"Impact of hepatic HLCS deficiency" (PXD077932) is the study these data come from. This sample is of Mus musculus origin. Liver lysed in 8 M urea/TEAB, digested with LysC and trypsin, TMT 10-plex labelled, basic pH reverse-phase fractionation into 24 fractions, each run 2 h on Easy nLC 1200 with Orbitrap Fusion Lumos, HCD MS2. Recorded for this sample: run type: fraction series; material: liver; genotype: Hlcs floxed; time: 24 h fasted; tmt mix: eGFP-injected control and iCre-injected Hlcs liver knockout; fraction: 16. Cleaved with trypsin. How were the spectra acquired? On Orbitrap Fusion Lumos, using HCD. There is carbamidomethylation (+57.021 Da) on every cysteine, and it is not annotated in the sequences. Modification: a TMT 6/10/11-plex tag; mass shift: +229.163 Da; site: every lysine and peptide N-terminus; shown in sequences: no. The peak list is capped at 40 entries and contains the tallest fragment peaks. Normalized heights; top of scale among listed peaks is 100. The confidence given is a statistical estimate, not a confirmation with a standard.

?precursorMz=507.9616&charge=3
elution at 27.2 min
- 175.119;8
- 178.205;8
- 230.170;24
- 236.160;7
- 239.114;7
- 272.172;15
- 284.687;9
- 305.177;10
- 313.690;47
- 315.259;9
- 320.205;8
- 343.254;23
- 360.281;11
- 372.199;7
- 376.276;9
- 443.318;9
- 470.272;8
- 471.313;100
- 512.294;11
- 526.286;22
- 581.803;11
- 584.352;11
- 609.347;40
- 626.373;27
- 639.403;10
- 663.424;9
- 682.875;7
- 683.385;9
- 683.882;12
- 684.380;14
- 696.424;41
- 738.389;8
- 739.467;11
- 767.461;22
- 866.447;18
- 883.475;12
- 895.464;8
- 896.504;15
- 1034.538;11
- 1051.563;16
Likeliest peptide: LQPAGAEPTRPR, 99%
Modified residues: only the fixed ones | Theoretical neutral mass: 1520.8626 Da | Mass error: +0.2 ppm | Share of listed intensity explained: 78% | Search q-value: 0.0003 | Taxon: Mus musculus | Measured neutral mass: 1520.863 Da
What each peak is:
ion	m/z
y1	175.12
y2	272.17
y5	626.37
y5++	313.69
y8	883.48
y10	1051.56
y10++	526.29
b1	343.25
b2	471.31
b4	639.40
b5	696.42
b6	767.46
b7	896.50
y4-NH3	512.29
y5-NH3	609.35
y5-NH3++	305.18
y6-NH3	738.39
y8-NH3	866.45
y10-NH3	1034.54
y11-NH3++	581.80
a1	315.26
a2	443.32
a6	739.47
intact tag	230.17